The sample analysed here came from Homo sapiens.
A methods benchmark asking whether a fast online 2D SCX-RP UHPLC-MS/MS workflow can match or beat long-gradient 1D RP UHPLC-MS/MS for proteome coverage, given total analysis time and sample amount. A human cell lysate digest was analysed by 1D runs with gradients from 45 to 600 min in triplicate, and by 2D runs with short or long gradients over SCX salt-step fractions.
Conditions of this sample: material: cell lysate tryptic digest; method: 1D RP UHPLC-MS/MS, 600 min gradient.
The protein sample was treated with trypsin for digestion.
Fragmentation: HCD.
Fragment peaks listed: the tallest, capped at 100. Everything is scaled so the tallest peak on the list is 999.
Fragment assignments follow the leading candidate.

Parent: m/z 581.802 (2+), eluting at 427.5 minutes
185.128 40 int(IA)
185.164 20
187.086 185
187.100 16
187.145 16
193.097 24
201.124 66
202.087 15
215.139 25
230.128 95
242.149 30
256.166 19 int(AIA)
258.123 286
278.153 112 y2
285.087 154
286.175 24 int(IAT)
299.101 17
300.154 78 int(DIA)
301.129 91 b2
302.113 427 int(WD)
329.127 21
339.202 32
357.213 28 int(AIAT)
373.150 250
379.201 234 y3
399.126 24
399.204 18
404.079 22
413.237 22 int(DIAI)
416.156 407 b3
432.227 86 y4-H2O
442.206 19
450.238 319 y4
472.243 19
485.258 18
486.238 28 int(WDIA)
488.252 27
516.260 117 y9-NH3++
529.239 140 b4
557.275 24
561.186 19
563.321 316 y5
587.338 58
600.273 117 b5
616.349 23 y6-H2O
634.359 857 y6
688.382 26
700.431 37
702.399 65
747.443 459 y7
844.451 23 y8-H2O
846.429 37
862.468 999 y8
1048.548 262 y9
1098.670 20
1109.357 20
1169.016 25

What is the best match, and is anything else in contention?
(carb)-AWDIAIATMK
Reliability: 99%